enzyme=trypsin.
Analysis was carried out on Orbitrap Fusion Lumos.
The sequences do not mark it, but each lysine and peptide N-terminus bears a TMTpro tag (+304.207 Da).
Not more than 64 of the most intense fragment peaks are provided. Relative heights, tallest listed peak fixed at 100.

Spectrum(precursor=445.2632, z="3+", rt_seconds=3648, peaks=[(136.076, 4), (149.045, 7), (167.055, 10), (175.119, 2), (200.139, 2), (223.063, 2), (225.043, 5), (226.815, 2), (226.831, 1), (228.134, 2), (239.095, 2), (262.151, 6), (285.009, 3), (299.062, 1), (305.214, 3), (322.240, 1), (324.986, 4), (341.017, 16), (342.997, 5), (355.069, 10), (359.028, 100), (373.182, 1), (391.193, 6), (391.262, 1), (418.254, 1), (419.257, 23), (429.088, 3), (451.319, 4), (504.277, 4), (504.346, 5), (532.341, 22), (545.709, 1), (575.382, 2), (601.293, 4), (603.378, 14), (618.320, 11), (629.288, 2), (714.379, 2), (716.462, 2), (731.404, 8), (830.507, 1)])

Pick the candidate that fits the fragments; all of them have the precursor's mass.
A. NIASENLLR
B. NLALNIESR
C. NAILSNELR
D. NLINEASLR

Option B: NLALNIESR.

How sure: confident
Marked peaks: 175.12 is y1 | 262.15 is y2 | 305.21 is whole tag | 373.18 is y3-H2O | 391.19 is y3 | 391.26 is a1 | 419.26 is b1 | 504.28 is y4 | 504.35 is a2 | 532.34 is b2 | 575.38 is a3 | 601.29 is y5-NH3 | 603.38 is b3 | 618.32 is y5 | 714.38 is y6-NH3 | 716.46 is b4 | 731.40 is y6 | 830.51 is b5